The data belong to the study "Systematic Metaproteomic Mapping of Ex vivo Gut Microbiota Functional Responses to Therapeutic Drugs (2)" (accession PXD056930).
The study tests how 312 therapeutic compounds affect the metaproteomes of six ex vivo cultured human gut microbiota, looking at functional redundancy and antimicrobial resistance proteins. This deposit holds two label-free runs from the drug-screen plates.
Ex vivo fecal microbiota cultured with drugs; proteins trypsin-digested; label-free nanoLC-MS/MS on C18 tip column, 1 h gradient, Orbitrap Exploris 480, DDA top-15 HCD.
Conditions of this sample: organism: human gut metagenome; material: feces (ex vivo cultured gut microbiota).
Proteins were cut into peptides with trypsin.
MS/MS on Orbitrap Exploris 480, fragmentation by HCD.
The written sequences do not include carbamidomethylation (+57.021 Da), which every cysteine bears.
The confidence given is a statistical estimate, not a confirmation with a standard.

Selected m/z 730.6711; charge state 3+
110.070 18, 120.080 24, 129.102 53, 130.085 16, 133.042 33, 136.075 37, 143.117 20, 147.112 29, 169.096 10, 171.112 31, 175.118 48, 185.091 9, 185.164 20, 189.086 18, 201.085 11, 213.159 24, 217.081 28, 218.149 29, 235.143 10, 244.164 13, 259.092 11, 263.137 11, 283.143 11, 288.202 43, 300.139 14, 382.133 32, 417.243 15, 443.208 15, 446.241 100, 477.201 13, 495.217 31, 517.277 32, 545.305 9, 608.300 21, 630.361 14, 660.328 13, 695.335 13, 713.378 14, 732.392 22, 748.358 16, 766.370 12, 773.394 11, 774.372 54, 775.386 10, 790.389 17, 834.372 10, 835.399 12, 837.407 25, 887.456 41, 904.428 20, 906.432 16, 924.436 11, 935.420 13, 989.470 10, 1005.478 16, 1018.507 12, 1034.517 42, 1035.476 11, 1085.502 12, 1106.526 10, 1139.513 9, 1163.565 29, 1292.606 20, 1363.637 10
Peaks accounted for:
147.112: y1 +K
218.149: y2 +A
446.241: y4 +PM
517.277: y5 +A
630.361: y6 +L
790.389: y7 +C
904.428: y8 +N
1005.478: y9 +T
1106.526: y10 +T
382.133: b3 +EDH
495.217: b4 +I
608.300: b5 +I
695.335: b6 +S
766.370: b7 +A
837.407: b8 +A
924.436: b9 +S
129.102: y1-H2O
130.085: y1-NH3
748.358: b7-H2O
906.432: b9-H2O
217.081: a2
110.070: imm H
133.042: imm C(cam)
Shortlist:
1) EDHIISAASCTTNCLAPMAK - 0.99
Modifications: only the fixed ones | Formula: C89H148N26O32S3 | Monoisotopic mass: 2188.9915 Da | Intensity explained: 43% | Bonds covered: 16 of 19 | Precursor neutral mass: 2188.991 Da | Order taken from the database: E1-H3, P17-M18